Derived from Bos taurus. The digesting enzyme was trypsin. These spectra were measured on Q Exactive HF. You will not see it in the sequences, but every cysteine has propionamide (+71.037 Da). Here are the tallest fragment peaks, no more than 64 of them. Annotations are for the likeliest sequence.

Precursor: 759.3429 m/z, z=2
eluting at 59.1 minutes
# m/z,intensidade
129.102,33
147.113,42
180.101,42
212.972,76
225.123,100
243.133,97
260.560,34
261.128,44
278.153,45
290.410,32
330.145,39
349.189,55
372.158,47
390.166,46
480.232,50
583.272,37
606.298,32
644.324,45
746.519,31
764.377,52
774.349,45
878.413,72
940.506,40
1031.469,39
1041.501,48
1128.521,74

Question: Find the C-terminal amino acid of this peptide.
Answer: K, that is, lysine.

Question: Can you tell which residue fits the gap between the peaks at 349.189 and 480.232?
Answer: They sit 131.043 apart, and that matches methionine (M) (residue mass 131.040).

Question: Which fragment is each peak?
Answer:
| m/z | ion |
|---|---|
| 147.113 | y1 +K |
| 278.153 | y2 +M |
| 349.189 | y3 +A |
| 480.232 | y4 +M |
| 764.377 | y8 |
| 878.413 | y9 +N |
| 1041.501 | y10 +Y |
| 1128.521 | y11 +S |
| 243.133 | b2 +(ac)-SI |
| 390.166 | b3 +M(ox) |
| 129.102 | y1-H2O |
| 261.128 | y2-NH3 |
| 225.123 | b2-H2O |
| 372.158 | b3-H2O |

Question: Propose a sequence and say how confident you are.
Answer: (ac)-SIM(ox)SYNGGAVMAMK [secure, 99%]

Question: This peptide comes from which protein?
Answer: Proteasome subunit beta type-3 (PSMB3, P33672), residues 2 to 15.

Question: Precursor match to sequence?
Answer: The calculated m/z comes out at 759.3435, for an error of -0.8 ppm.

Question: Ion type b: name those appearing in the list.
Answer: b2 and b3.